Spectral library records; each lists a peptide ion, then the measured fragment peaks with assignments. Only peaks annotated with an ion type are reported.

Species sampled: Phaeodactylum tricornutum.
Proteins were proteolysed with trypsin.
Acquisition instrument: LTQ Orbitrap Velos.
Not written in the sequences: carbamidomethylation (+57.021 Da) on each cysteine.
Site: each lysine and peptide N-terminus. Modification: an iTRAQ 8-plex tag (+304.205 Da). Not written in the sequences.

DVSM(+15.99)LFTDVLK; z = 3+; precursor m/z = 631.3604
217.080	10	internal-TD
249.124	6	internal-FT
282.703	6	y2++
305.210	10	cleaved tag
346.140	8	internal-FTD-H2O
364.150	7	internal-FTD
420.237	23	b1
451.316	100	y1
519.305	30	b2
564.399	97	y2
588.326	23	b3-H2O
663.468	22	y3
689.376	9	b4-CH4SO
735.361	9	b4-H2O
753.373	95	b4
778.494	28	y4
802.456	10	b5-CH4SO
838.460	12	a5
866.457	80	b5
879.542	38	y5
1013.523	12	b6
1026.610	10	y6
1165.600	10	b8-CH4SO
1229.599	28	b8
Confidence in the match: 0.99